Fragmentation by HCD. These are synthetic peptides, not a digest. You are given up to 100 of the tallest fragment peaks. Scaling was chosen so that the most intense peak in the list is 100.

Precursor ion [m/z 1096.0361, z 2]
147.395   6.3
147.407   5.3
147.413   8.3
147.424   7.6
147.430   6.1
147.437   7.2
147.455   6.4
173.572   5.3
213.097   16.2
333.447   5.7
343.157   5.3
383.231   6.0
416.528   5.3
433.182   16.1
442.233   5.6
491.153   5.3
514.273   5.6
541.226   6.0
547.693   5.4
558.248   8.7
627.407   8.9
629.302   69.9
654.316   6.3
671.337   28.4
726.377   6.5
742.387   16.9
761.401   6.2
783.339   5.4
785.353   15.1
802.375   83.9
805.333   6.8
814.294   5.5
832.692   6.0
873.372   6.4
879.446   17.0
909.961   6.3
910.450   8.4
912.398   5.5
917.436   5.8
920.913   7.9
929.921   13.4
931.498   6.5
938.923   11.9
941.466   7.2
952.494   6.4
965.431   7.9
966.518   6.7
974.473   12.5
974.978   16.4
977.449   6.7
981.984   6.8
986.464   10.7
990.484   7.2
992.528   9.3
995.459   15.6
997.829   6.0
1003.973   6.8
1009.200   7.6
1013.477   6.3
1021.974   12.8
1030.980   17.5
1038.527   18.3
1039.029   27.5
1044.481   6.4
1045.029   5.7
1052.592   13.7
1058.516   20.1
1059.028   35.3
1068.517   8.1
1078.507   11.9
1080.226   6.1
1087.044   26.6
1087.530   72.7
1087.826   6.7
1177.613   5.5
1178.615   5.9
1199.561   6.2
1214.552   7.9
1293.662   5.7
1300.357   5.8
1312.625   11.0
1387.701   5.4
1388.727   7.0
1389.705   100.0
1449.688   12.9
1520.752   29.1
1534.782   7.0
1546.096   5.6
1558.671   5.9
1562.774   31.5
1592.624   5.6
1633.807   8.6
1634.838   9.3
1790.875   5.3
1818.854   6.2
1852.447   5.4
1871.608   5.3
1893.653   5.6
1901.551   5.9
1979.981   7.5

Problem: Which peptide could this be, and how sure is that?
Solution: DKENALMPNWLHLPVGYHG - 90%

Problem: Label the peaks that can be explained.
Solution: 213.097: y2; 433.182: y4; 629.302: y6; 742.387: y7; 879.446: y8; 992.528: y9; 1178.615: y10; 1389.705: y12; 1520.752: y13; 1633.807: y14; 909.961: y16(2+); 974.473: y17(2+); 1038.527: y18(2+); 558.248: b5; 671.337: b6; 802.375: b7; 1013.477: b9; 1199.561: b10; 1312.625: b11; 1449.688: b12; 1562.774: b13; 1058.516: b18(2+); 541.226: b5-NH3; 654.316: b6-NH3; 785.353: b7-NH3; 995.459: b9-H2O; 1534.782: a13; 1087.044: p-H2O(2+); 1087.530: p-NH3(2+); 974.978: y17(2+) M+1; 1039.029: y18(2+) M+1

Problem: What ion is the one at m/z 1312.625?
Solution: The peak at m/z 1312.625 is the ion b11, which here means the first 11 residues (DKENALMPNWL), charge 1+.

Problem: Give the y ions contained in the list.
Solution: y2, y4, y6, y7, y8, y9, y10, y12, y13, y14, y16, y17 and y18.